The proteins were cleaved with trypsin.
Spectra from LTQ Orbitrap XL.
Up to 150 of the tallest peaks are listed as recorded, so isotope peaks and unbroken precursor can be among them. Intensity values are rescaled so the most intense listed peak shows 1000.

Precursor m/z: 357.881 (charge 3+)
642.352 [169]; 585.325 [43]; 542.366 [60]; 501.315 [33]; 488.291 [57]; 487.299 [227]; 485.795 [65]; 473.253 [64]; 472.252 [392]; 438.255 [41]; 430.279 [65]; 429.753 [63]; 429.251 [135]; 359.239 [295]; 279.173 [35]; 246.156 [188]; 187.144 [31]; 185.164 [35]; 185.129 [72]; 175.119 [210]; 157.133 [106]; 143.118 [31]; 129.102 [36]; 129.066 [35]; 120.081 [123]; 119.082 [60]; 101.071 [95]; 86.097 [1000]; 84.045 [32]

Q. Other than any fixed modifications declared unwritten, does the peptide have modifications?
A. None to report.

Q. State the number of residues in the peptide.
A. Peptide length = 10 residues.

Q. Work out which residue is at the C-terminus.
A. Arginine, R.

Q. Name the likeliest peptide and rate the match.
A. LRSDIGALAR
Confidence in the match: firm

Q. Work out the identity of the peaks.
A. 86.097 is imm(L/I), 101.071 is internal-GA-CO, 129.066 is internal-GA, 157.133 is internal-AL-CO, 175.119 is y1, 185.129 is internal-AL, 246.156 is y2, 430.279 is y4, 472.252 is b4, 473.253 is b4 M+1, 487.299 is y5, 642.352 is b6